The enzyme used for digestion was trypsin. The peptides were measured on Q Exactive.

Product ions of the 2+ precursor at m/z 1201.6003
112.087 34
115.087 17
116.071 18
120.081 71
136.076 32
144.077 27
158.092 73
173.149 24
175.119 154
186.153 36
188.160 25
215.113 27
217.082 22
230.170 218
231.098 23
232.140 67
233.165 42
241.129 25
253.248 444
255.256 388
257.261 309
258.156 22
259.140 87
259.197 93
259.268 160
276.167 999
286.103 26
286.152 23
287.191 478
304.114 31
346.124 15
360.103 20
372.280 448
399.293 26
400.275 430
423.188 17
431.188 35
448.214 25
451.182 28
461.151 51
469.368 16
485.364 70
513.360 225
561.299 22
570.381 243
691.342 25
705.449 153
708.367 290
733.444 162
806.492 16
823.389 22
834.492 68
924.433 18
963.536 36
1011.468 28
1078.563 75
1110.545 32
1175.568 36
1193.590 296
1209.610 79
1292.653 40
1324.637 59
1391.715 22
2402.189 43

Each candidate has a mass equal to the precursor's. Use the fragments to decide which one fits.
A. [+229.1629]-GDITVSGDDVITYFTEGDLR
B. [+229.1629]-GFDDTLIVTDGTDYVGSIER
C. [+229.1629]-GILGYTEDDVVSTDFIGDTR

(C)
A count of matched b and y ions gives 2 for A, 3 for B and 22 for C.

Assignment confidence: 99%
Fragment annotation: 175.119 y1 | 276.167 y2 | 448.214 y4 | 561.299 y5 | 708.367 y6 | 823.389 y7 | 924.433 y8 | 1011.468 y9 | 1110.545 y10 | 1209.610 y11 | 1324.637 y12 | 287.191 b1 | 400.275 b2 | 513.360 b3 | 570.381 b4 | 733.444 b5 | 834.492 b6 | 963.536 b7 | 1078.563 b8 | 1193.590 b9 | 1292.653 b10 | 1391.715 b11 | 158.092 y1-NH3 | 258.156 y2-H2O | 259.140 y2-NH3 | 431.188 y4-NH3 | 691.342 y6-NH3 | 1175.568 b9-H2O | 259.197 a1 | 372.280 a2 | 485.364 a3 | 705.449 a5 | 806.492 a6 | 2402.189 precursor | 217.082 int(TD) | 231.098 int(TE) | 286.103 int(STD-H2O) | 304.114 int(STD) | 346.124 int(TED) | 360.103 int(EDD) | 451.182 int(GYTE) | 461.151 int(TEDD) | 112.087 immonium R-NH3 | 120.081 immonium F | 136.076 immonium Y | 230.170 intact tag